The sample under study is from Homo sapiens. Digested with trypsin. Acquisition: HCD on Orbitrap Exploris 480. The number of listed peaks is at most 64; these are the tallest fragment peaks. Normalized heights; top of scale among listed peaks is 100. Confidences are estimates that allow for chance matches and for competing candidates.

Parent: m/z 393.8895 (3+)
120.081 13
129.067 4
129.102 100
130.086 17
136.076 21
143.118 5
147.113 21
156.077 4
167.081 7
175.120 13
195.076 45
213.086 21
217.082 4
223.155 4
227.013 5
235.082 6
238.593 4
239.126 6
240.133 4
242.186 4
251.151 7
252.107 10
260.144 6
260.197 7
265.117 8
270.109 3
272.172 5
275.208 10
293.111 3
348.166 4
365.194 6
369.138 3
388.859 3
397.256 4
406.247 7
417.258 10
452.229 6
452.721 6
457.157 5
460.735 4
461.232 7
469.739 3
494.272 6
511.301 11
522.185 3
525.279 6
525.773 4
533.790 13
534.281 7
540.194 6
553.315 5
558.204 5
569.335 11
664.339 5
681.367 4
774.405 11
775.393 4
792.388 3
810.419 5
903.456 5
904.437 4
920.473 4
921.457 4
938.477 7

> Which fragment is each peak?
147.113 [y1], 275.208 [y2], 406.247 [y3], 553.315 [y4], 681.367 [y5], 810.419 [y6], 938.477 [y7], 469.739 [y7^2+], 533.790 [y8^2+], 242.186 [b2], 774.405 [b6], 129.102 [y1-H2O], 130.086 [y1-NH3], 664.339 [y5-NH3], 920.473 [y7-H2O], 921.457 [y7-NH3], 460.735 [y7-H2O^2+], 461.232 [y7-NH3^2+], 525.279 [y8-NH3^2+], 120.081 [Imm-F]

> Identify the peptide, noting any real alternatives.
  IKQEQFMKK [99%]